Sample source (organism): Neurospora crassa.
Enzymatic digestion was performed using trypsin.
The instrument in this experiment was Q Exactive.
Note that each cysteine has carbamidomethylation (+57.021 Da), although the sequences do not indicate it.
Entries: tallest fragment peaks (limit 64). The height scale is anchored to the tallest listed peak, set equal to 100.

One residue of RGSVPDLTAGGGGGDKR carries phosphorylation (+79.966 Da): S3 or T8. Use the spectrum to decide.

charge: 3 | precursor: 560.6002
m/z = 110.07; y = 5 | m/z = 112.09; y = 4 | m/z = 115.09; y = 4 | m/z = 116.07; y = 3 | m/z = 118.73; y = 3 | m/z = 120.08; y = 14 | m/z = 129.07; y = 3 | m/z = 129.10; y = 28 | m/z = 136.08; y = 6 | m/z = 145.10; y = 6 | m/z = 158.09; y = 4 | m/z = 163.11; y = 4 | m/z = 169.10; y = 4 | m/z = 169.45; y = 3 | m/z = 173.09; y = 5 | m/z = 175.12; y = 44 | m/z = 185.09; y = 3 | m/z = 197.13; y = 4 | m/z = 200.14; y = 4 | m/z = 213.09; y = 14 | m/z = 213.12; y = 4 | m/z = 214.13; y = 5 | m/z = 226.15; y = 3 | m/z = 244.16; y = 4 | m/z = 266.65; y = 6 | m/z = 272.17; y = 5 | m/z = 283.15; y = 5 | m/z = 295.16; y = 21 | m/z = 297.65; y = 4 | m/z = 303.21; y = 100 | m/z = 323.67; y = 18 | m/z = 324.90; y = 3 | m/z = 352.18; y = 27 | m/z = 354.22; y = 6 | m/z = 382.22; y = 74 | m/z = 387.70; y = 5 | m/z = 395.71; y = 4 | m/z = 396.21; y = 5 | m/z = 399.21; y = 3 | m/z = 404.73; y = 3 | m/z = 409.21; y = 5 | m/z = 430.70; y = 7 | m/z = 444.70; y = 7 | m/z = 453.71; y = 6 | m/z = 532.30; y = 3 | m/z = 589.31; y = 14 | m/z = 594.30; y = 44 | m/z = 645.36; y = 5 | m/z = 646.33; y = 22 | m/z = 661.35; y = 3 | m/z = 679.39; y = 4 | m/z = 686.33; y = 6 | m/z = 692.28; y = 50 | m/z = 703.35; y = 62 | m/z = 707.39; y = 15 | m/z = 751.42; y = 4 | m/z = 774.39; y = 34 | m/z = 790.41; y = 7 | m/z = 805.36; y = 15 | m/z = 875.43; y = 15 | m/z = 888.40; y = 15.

It is S3, and not T8, that fits b6 at 692.28, b7 at 805.36 and y10 at 875.43. Position of the modification: S3. Written out: RGS[Phospho]VPDLTAGGGGGDKR.

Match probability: 0.99
Ion assignments:
ion	m/z
y1	175.12
y2	303.21
y5^2+	266.65
y6	589.31
y6^2+	295.16
y7	646.33
y7^2+	323.67
y8	703.35
y8^2+	352.18
y9	774.39
y9^2+	387.70
y10	875.43
b2	214.13
b6	692.28
b7	805.36
b8^2+	453.71
y1-17	158.09
b3-98	283.15
b4-98	382.22
b6-98	594.30
b6-98^2+	297.65
b7-98	707.39
b8-18	888.40
b8-18^2+	444.70
int(AG)	129.07
int(TA-28)	145.10
int(TA)	173.09
int(PD-28)	185.09
int(VP)	197.13
int(PD)	213.09
immonium R-17	112.09